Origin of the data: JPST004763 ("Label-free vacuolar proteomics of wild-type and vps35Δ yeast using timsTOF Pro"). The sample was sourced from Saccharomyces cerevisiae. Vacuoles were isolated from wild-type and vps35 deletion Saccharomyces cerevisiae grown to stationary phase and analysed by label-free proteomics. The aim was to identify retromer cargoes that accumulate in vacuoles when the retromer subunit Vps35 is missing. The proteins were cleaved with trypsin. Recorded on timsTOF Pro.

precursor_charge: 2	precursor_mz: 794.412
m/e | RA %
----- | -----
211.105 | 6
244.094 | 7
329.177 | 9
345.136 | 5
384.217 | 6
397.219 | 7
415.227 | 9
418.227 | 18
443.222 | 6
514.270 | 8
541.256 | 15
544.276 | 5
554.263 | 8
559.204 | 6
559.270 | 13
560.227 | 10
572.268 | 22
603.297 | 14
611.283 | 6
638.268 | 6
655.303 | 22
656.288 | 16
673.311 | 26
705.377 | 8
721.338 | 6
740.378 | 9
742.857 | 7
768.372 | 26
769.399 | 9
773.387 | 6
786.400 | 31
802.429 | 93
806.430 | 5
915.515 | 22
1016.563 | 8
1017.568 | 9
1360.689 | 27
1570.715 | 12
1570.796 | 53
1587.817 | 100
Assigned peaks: y(4) at 418.23 | y(7) at 705.38 | y(8) at 802.43 | y(9) at 915.52 | y(10) at 1016.56 | y(13) at 1360.69 | b(3) at 329.18 | b(4) at 443.22 | b(5) at 572.27 | b(6) at 673.31 | b(7) at 786.40 | b(2)-NH3 at 211.11 | b(5)-H2O at 554.26 | b(6)-H2O at 655.30 | b(6)-NH3 at 656.29 | a(4) at 415.23 | precursor at 1587.82 | int NE at 244.09 | int PSSLSS at 559.27 | y(10) M+1 at 1017.57
Match: INTNETLPSSLSSPK
Confidence in the match: near certain
Modified residues: none; Chemical formula: C67H114N18O26; Theoretical neutral mass: 1586.8152 Da; Order taken from the database: I1-N2, S9-L11, S12-K15